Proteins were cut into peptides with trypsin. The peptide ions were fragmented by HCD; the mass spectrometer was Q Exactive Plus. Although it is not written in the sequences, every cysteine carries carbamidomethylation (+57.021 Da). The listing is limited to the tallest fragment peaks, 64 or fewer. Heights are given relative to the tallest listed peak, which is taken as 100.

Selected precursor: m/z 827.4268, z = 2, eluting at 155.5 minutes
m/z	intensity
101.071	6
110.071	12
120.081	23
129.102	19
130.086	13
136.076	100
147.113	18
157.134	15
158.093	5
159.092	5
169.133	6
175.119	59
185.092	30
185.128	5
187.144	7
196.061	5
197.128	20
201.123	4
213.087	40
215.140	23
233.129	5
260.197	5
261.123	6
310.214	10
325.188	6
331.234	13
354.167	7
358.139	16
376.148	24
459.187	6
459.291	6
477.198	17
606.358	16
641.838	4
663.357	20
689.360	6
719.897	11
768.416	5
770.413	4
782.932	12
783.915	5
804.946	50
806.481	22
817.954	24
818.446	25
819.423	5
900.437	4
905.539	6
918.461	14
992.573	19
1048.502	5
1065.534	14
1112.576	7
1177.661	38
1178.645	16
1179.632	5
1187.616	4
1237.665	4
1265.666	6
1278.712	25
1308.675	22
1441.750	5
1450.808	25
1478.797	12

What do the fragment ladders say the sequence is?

The precursor sits at m/z 827.4268 with charge 2+, so the neutral mass is 1652.839 Da.

Take water plus a proton (19.018) as the start and read the y series from the C-terminus:
y1 147.113: +128.095 = K
y2 260.197: +113.084 = L/I
y3 331.234: +71.037 = A
y4 459.291: +128.057 = Q
y5 606.358: +147.067 = F
y7 806.481: +200.123 = a gap that may be L/I + S, or T + V (this step gives no order)
y8 905.539: +99.058 = V
y9 992.573: +87.034 = S
y11 1177.661: +185.088 = a gap that may be A + N, or G + Q (this step gives no order)
y12 1278.712: +101.051 = T
From: last y ion; to: whole peptide (MH+); difference: 375.13 = an unassigned stretch

b series, read from the N-terminus, beginning at a proton (1.007):
b2 213.087: +212.080 = a gap that may be D + P (this step gives no order)
b3 376.148: +163.061 = Y
b4 477.198: +101.050 = T
b? 1048.502: +571.304 = an unassigned stretch

Together the steps give {212.080}YT{185.088}SV{200.123}FQALK, with each open stretch written as its mass. Read L as L or I.

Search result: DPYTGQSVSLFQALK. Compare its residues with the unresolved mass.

- DP: calculated 212.080, observed 212.080
- GQ: calculated 185.080, observed 185.088
- SL: calculated 200.116, observed 200.123
Calculated mass 1652.841 Da; observed 1652.839 Da.

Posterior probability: 99%
Peak labels: Imm-Q (101.071), Imm-F (120.081), y1-H2O (129.102), y1-NH3 (130.086), Imm-Y (136.076), y1 (147.113), internal-AL-CO (157.134), a2 (185.092), internal-AL (185.128), internal-SL (201.123), b2 (213.087), internal-PY-CO (233.129), y2 (260.197), internal-PY (261.123), y3 (331.234), b3-H2O (358.139), b3 (376.148), b4-H2O (459.187), y4 (459.291), b4 (477.198), y5 (606.358), y7 (806.481), y8 (905.539), y9 (992.573), b10 (1048.502), y11 (1177.661), y12 (1278.712), y13 (1441.750)